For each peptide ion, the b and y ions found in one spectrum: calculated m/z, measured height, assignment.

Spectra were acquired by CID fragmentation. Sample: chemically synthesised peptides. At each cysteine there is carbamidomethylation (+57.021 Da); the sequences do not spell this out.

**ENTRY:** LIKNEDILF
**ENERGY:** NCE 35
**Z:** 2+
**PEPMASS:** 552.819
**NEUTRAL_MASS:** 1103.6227
  Ion m/z       int       ion
-----------------------------
  166.086        19        y1
  227.175        16        b2
  235.160         2      b4²⁺
  279.170        48        y2
  355.270         2        b3
  357.195         2      b6²⁺
  392.254         3        y3
  413.737        12      b7²⁺
  469.313        10        b4
  470.279        74      b8²⁺
  496.277         2      y8²⁺
  507.281         7        y4
  598.356         7        b5
  636.324         1        y5
  713.383        13        b6
  750.367         4        y6
  826.467       100        b7
  878.462        68        y7
  939.551        68        b8
  991.546         2        y8

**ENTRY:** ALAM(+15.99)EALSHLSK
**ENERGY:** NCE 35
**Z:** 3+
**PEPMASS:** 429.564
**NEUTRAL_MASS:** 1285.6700
  Ion m/z       int       ion
-----------------------------
  147.113         1        y1
  174.118         1      y3²⁺
  185.128         7        b2
  234.145         1        y2
  242.648         1      y4²⁺
  256.166         1        b3
  286.164         1      y5²⁺
  342.706         1      y6²⁺
  347.229         1        y3
  378.224         1      y7²⁺
  403.201         1        b4
  442.745         1      y8²⁺
  470.731         1      b9²⁺
  484.288         1        y4
  516.263         7      y9²⁺
  527.273         1     b10²⁺
  532.244         1        b5
  551.782       100     y10²⁺
  571.320         2        y5
  603.281         1        b6
  608.324         3     y11²⁺
  684.404         1        y6
  716.365         1        b7
  755.441         1        y7
  803.397         1        b8
  884.484         1        y8
  940.456         1        b9
 1031.519         1        y9
 1053.540         1       b10

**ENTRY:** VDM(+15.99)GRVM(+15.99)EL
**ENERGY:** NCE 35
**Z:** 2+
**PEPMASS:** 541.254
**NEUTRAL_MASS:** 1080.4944
  Ion m/z       int       ion
-----------------------------
  215.103         7        b2
  261.145         8        y2
  288.134         1      b5²⁺
  332.178         1      y5²⁺
  337.668         1      b6²⁺
  362.138         8        b3
  408.180        14        y3
  411.186        11      b7²⁺
  419.159         1        b4
  434.207        56      y7²⁺
  475.707       100      b8²⁺
  491.720        23      y8²⁺
  507.248         8        y4
  575.261        13        b5
  663.349         2        y5
  674.329        18        b6
  720.371        26        y6
  821.364        45        b7
  867.406        20        y7
  950.407         7        b8
  982.433         7        y8

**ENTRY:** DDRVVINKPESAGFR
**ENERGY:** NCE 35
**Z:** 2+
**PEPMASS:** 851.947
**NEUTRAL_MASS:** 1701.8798
  Ion m/z       int       ion
-----------------------------
  231.061         1        b2
  322.187         1        y2
  379.209         1        y3
  382.190         1      y7²⁺
  387.162         2        b3
  446.238         1      y8²⁺
  450.246         1        y4
  486.231         1        b4
  503.259         1      y9²⁺
  519.291         1      b9²⁺
  537.278         8        y5
  585.299         2        b5
  609.336         1     y11²⁺
  627.328         1     b11²⁺
  658.870         1     y12²⁺
  666.321         1        y6
  691.357         1     b13²⁺
  698.383         2        b6
  736.920        64     y13²⁺
  763.373         8        y7
  764.891         1     b14²⁺
  794.434       100     y14²⁺
  812.426         6        b7
  891.468         3        y8
  940.521         3        b8
 1005.511         4        y9
 1037.574         1        b9
 1118.595         3       y10
 1166.616         5       b10
 1217.664         3       y11
 1253.648         1       b11
 1316.732         4       y12
 1324.686         1       b12
 1381.707         1       b13
 1528.775         2       b14

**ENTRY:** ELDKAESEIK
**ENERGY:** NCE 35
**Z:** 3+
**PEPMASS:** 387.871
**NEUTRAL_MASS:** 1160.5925
  Ion m/z       int       ion
-----------------------------
  147.113         5        y1
  195.123         1      y3²⁺
  238.639        17      y4²⁺
  243.134         2        b2
  260.197        12        y2
  279.150         1      b5²⁺
  303.161         7      y5²⁺
  338.679        26      y6²⁺
  343.671         1      b6²⁺
  358.161         1        b3
  387.187         1      b7²⁺
  389.239         1        y3
  402.727        21      y7²⁺
  451.709        11      b8²⁺
  460.240        44      y8²⁺
  476.271       100        y4
  486.256         5        b4
  508.251         4      b9²⁺
  557.293         1        b5
  605.314        11        y5
  676.351         2        y6
  686.336         1        b6
  902.410         1        b8

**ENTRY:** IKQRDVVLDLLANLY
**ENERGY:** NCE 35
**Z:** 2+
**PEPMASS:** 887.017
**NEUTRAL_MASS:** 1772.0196
  Ion m/z       int       ion
-----------------------------
  295.165         3        y2
  370.245         1        b3
  409.208         5        y3
  526.346         9        b4
  534.314         4      b9²⁺
  590.856        11     b10²⁺
  593.329         5        y5
  641.373        21        b5
  647.398        15     b11²⁺
  702.398         1     y12²⁺
  706.413        16        y6
  739.938        81     b13²⁺
  766.428         3     y13²⁺
  796.480       100     b14²⁺
  821.440         7        y7
  830.475         2     y14²⁺
  839.510        34        b7
  934.524         9        y8
  952.594        50        b8
 1033.593         3        y9
 1067.621        69        b9
 1132.661         2       y10
 1180.705        40       b10
 1247.688         1       y11
 1293.789        52       b11
 1364.826        30       b12
 1403.789         2       y12
 1478.869         4       b13
 1531.848         3       y13
 1591.953         1       b14
 1659.943         1       y14

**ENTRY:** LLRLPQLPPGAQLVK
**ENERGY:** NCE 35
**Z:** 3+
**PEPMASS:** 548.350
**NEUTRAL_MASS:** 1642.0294
  Ion m/z       int       ion
-----------------------------
  227.175         1        b2
  244.166         1      y4²⁺
  248.684         1      b4²⁺
  297.210         1      b5²⁺
  356.721         1      y7²⁺
  359.265         1        y3
  361.240        15      b6²⁺
  383.277         1        b3
  405.248       100      y8²⁺
  417.782        81      b7²⁺
  461.790         7      y9²⁺
  466.308        34      b8²⁺
  487.324         1        y4
  496.361         1        b4
  514.834         1      b9²⁺
  543.345         1     b10²⁺
  558.361         1        y5
  574.345         1     y11²⁺
  593.413         1        b5
  615.382         1        y6
  630.887         1     y12²⁺
  642.893         1     b12²⁺
  699.435         1     b13²⁺
  708.938         6     y13²⁺
  712.435        17        y7
  721.472         9        b6
  809.488        45        y8
  834.556        47        b7
  922.572         1        y9
 1050.631         1       y10

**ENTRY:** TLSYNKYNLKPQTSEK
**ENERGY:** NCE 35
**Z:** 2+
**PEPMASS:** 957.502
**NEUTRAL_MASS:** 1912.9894
  Ion m/z       int       ion
-----------------------------
  276.155         1        y2
  302.171         1        b3
  363.187         3        y3
  464.235         7        y4
  465.234         2        b4
  549.285         1      b9²⁺
  579.277         2        b5
  592.294         2        y5
  604.320         1     y10²⁺
  613.332         1     b10²⁺
  668.367         2     y11²⁺
  689.346       100        y6
  707.372         5        b6
  725.388         6     y12²⁺
  725.888         6     b12²⁺
  776.412         1     b13²⁺
  806.920         9     y13²⁺
  817.441        23        y7
  850.436        36     y14²⁺
  870.436        14        b7
  884.449        17     b15²⁺
  906.978         2     y15²⁺
  930.525        12        y8
  984.479         6        b8
 1044.568        18        y9
 1097.563        28        b9
 1207.632        30       y10
 1225.658        44       b10
 1322.710         1       b11
 1335.727         7       y11
 1449.770         5       y12
 1450.769         7       b12
 1551.817         2       b13
 1612.833         1       y13
 1638.849         1       b14
 1699.865         3       y14
 1767.891         1       b15
 1812.949         1       y15

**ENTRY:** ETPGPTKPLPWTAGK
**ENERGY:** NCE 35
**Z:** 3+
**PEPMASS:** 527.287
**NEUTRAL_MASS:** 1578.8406
  Ion m/z       int       ion
-----------------------------
  147.113         1        y1
  188.613         1      y4²⁺
  204.134         1        y2
  231.098         5        b2
  275.171         1        y3
  281.653         1      y5²⁺
  328.150         1        b3
  330.179        30      y6²⁺
  356.187         1      b7²⁺
  376.219         2        y4
  385.172         1        b4
  386.721         1      y7²⁺
  404.714         1      b8²⁺
  435.248         3      y8²⁺
  461.256         2      b9²⁺
  482.225         1        b5
  499.295         3      y9²⁺
  549.819         1     y10²⁺
  562.298         4        y5
  583.272         1        b6
  598.345        13     y11²⁺
  602.822         1     b11²⁺
  626.856         8     y12²⁺
  653.346         1     b12²⁺
  659.351        39        y6
  675.382       100     y13²⁺
  711.367         1        b7
  717.375         1     b14²⁺
  725.906         1     y14²⁺
  772.435         1        y7
  808.420         1        b8
  869.488         1        y8
  921.504         1        b9
 1018.557         1       b10
 1098.631         1       y10

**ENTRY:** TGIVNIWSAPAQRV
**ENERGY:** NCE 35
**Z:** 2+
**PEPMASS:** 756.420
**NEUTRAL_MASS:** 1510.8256
  Ion m/z       int       ion
-----------------------------
  272.160         4        b3
  274.187         3        y2
  371.229         4        b4
  402.246         3        y3
  473.283         2        y4
  485.272         4        b5
  514.288         1      y9²⁺
  570.336       100        y5
  571.309        22     y10²⁺
  598.356        23        b6
  620.844         5     y11²⁺
  641.373        33        y6
  677.385         2     y12²⁺
  697.881        17     b13²⁺
  705.896         1     y13²⁺
  728.405        41        y7
  784.435        12        b7
  871.467        11        b8
  914.484        81        y8
  942.504        27        b9
 1027.568        10        y9
 1039.557         1       b10
 1110.594         1       b11
 1141.611        18       y10
 1238.653         3       b12
 1240.680         4       y11
 1353.764         1       y12
 1394.754         1       b13
 1410.785         1       y13